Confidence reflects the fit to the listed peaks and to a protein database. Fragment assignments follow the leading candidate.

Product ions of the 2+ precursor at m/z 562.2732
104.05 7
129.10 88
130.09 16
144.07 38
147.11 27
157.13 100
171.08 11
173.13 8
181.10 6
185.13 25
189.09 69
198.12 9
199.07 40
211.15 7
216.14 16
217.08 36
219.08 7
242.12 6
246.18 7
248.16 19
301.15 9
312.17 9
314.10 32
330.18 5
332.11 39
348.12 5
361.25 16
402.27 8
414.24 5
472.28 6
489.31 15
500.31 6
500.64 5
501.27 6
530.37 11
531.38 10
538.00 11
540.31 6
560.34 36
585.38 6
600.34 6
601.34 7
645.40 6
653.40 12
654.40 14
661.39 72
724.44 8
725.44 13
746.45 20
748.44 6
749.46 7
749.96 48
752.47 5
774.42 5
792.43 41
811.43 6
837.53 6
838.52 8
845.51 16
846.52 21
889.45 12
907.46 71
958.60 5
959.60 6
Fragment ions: 147.11 y1, 248.16 y2, 361.25 y3, 489.31 y4, 560.34 y5, 661.39 y6, 792.43 y7, 907.46 y8, 217.08 b2, 332.11 b3, 129.10 y1-H2O, 130.09 y1-NH3, 472.28 y4-NH3, 774.42 y7-H2O, 889.45 y8-H2O, 199.07 b2-H2O, 314.10 b3-H2O, 189.09 a2, 301.15 int. TAQ, 348.12 int. TDM, 414.24 int. TAQL, 104.05 imm. M
First choice: DTDMTAQLTK
Confidence: 0.99
Calculated monoisotopic mass: 1122.5227 Da
Error: +8.1 ppm
Matched intensity: 55%
Precursor neutral mass: 1122.532 Da
Order not fixed by the main ion series: D1-T2
Probable co-eluting peptide: ALGGSKPLIVTDKGVVK [z=3] - 185.13 b2, 246.18 y2, 402.27 y4, 530.37 y5, 645.40 y6, 724.44 b8, 746.45 y7, 845.51 y8, 958.60 y9

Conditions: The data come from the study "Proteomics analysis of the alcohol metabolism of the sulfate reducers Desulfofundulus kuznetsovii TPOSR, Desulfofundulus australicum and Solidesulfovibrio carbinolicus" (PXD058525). The sample: material: cells; genotype: wild type; treatment: electron donor: ethanol; dose: 20 mM; medium: sulfate basal medium with cobalt and vitamin B12; time: mid-exponential phase. Protease used: trypsin. Setup: Orbitrap Exploris 480, HCD.